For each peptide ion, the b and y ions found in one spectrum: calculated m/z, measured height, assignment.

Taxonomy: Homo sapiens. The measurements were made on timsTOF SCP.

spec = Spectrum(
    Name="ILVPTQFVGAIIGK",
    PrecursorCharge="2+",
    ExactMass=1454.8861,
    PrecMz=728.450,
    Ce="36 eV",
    peaks=[(227.175, 100, "b2"), (317.218, 73, "y3"), (326.244, 57, "b3"), (430.302, 70, "y4"), (524.344, 66, "b5"), (558.361, 58, "y6"), (652.403, 49, "b6"), (657.429, 75, "y7"), (804.498, 42, "y8"), (932.556, 65, "y9"), (1033.604, 58, "y10"), (1130.657, 35, "y11"), (1229.725, 78, "y12")]
)

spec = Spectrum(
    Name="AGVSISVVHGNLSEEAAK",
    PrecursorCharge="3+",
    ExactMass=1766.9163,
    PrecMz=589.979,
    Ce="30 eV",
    peaks=[(528.259, 83, "y10(2+)"), (577.794, 75, "y11(2+)"), (627.328, 100, "y12(2+)"), (670.844, 90, "y13(2+)"), (727.386, 56, "y14(2+)"), (770.902, 64, "y15(2+)"), (820.436, 73, "y16(2+)"), (918.453, 57, "y9"), (1055.512, 28, "y10"), (1154.580, 26, "y11")]
)

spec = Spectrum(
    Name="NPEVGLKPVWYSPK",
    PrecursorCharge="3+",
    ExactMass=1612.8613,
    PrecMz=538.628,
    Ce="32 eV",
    peaks=[(244.166, 58, "y2"), (331.198, 4, "y3"), (341.146, 42, "b3"), (438.734, 57, "y7(2+)"), (494.261, 36, "y4"), (502.782, 42, "y8(2+)"), (587.835, 41, "y10(2+)"), (637.369, 63, "y11(2+)"), (680.340, 100, "y5"), (701.890, 43, "y12(2+)"), (734.385, 27, "b13(2+)"), (738.414, 34, "b7"), (779.409, 52, "y6"), (876.461, 37, "y7"), (1004.556, 25, "y8")]
)

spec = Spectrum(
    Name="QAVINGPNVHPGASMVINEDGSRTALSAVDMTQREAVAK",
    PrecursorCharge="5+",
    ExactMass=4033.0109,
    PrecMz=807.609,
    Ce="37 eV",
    peaks=[(299.171, 100, "b3"), (337.203, 7, "y6(2+)"), (517.277, 86, "y9(2+)"), (564.301, 98, "b11(2+)"), (583.320, 41, "b6"), (893.484, 33, "b9"), (1051.010, 44, "b21(2+)")]
)

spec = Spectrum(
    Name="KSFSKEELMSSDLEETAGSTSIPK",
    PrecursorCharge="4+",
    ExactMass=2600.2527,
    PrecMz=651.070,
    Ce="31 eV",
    peaks=[(244.166, 65, "y2"), (380.714, 38, "y8(2+)"), (444.282, 32, "y4"), (450.235, 41, "b4"), (540.773, 56, "b9(2+)"), (545.329, 38, "y5"), (578.330, 49, "b5"), (584.289, 28, "b10(2+)"), (627.805, 45, "b11(2+)"), (632.361, 57, "y6"), (685.319, 61, "b12(2+)"), (689.383, 92, "y7"), (707.372, 20, "b6"), (741.861, 81, "b13(2+)"), (760.420, 37, "y8"), (806.382, 100, "b14(2+)"), (836.415, 20, "b7"), (861.468, 36, "y9"), (870.903, 37, "b15(2+)"), (921.427, 14, "b16(2+)"), (985.457, 31, "b18(2+)"), (990.510, 24, "y10"), (1080.539, 25, "b9")]
)

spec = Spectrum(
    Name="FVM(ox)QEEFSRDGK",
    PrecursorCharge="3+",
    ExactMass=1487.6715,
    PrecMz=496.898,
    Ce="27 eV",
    peaks=[(247.144, 53, "b2"), (394.180, 38, "b3"), (419.706, 21, "y7(2+)"), (484.228, 38, "y8(2+)"), (522.238, 37, "b4"), (548.257, 15, "y9(2+)"), (562.294, 58, "y5"), (621.775, 100, "y10(2+)"), (651.281, 47, "b5"), (671.309, 60, "y11(2+)"), (709.363, 100, "y6"), (838.405, 44, "y7"), (967.448, 52, "y8")]
)

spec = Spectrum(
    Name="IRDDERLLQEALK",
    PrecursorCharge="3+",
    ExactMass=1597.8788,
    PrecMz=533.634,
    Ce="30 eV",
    peaks=[(260.197, 16, "y2"), (385.219, 10, "b3"), (393.199, 4, "b6(2+)"), (449.741, 41, "b7(2+)"), (460.277, 20, "y4"), (485.806, 32, "y8(2+)"), (500.246, 56, "b4"), (506.283, 27, "b8(2+)"), (550.327, 26, "y9(2+)"), (570.312, 14, "b9(2+)"), (607.841, 26, "y10(2+)"), (629.289, 20, "b5"), (634.833, 32, "b10(2+)"), (665.354, 22, "y11(2+)"), (670.352, 100, "b11(2+)"), (701.419, 22, "y6"), (726.894, 26, "b12(2+)"), (814.503, 15, "y7")]
)

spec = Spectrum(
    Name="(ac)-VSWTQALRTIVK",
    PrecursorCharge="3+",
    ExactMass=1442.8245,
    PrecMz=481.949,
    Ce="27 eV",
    peaks=[(400.771, 50, "y7(2+)"), (464.801, 47, "y8(2+)"), (515.324, 100, "y9(2+)"), (616.414, 42, "y5"), (729.498, 36, "y6"), (800.535, 21, "y7"), (928.594, 22, "y8")]
)